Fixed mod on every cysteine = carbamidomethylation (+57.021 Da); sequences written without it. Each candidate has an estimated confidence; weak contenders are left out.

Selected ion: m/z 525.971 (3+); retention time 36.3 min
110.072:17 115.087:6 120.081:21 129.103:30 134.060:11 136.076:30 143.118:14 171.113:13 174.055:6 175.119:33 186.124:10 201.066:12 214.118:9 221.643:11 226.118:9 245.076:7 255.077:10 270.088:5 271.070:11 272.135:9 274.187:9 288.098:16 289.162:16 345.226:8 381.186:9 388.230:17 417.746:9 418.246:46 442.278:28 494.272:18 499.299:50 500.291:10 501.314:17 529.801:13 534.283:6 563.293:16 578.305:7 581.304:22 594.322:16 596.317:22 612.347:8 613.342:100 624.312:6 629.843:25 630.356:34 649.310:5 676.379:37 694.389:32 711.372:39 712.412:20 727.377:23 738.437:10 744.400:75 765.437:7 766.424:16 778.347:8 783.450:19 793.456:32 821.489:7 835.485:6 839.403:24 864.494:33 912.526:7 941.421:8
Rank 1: AATHLSIVAVNGPAVR
Chance of being right: 0.99
PTMs: none
Formula: C69H118N22O20
Calculated mass: 1574.8893 Da
Matched intensity: 50%
Bonds covered: 12 of 15
Protein match: Exodeoxyribonuclease V (FRAAL2853, Q0RLV7)
Protein's organism: Frankia alni
Neutral mass: 1574.891 Da
Assignments: 110.07: Imm-H, 115.09: a2, 143.12: internal VA-CO, 171.11: internal VA, 175.12: y1, 186.12: internal VN-CO, 214.12: internal VN, 221.64: y4++, 226.12: b3-H2O, 274.19: y2, 345.23: y3, 381.19: b4, 388.23: b8-H2O++, 442.28: y4, 494.27: b5, 499.30: y5, 563.29: b6-H2O, 581.30: b6, 596.32: y6-NH3, 613.34: y6, 676.38: b7-H2O, 694.39: b7, 712.41: y7, 766.42: y8-NH3, 783.45: y8, 793.46: b8, 864.49: b9

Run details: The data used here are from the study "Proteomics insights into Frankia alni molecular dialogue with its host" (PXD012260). Species of origin: Frankia alni ACN14a. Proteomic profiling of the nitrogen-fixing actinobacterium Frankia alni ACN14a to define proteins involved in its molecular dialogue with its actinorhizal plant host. The peptides result from digestion with trypsin. Mass spectrometer used: Q Exactive.